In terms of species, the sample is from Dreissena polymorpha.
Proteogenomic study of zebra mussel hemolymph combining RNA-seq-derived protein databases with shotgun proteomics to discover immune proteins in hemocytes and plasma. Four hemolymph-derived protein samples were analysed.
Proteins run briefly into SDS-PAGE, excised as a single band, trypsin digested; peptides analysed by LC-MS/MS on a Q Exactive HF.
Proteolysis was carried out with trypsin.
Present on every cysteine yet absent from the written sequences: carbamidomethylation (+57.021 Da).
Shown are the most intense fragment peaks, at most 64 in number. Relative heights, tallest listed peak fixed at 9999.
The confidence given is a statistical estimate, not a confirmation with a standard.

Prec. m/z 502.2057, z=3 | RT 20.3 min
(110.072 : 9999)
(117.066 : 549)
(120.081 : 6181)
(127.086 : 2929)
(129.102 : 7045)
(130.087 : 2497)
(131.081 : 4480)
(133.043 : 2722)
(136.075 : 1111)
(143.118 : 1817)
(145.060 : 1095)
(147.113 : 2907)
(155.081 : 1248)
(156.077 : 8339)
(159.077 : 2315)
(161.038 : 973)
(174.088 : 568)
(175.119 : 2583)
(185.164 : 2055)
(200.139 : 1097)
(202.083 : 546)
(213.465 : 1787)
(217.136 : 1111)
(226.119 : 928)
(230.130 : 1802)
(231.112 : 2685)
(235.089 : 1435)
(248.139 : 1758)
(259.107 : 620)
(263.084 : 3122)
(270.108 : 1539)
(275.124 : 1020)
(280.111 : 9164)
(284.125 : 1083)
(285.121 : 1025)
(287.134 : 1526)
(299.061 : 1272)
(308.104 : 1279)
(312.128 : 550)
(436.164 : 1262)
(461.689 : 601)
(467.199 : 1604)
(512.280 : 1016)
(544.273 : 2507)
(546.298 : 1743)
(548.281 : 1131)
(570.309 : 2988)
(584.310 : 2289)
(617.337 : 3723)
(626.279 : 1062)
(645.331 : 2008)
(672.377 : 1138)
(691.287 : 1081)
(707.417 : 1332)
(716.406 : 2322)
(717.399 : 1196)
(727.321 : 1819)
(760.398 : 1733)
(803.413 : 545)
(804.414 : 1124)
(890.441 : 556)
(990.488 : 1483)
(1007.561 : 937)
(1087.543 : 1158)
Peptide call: CFQFGSSSHSSHH
Match confidence: 99%
Modified residues: only the fixed ones
Theoretical neutral mass: 1503.5950 Da
Mass error: +0.2 ppm
Explained intensity: 32%
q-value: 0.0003
From protein: Uncharacterized protein (DPMN_093801, A0A9D4L6F1)
Protein's organism: Dreissena polymorpha
Fragment annotation: 110.07 [immonium H], 120.08 [immonium F], 133.04 [a1], 156.08 [y1], 275.12 [y2-H2O], 280.11 [a2], 308.10 [b2], 312.13 [SSH internal], 436.16 [b3], 461.69 [y9(2+)], 467.20 [y4], 691.29 [y6]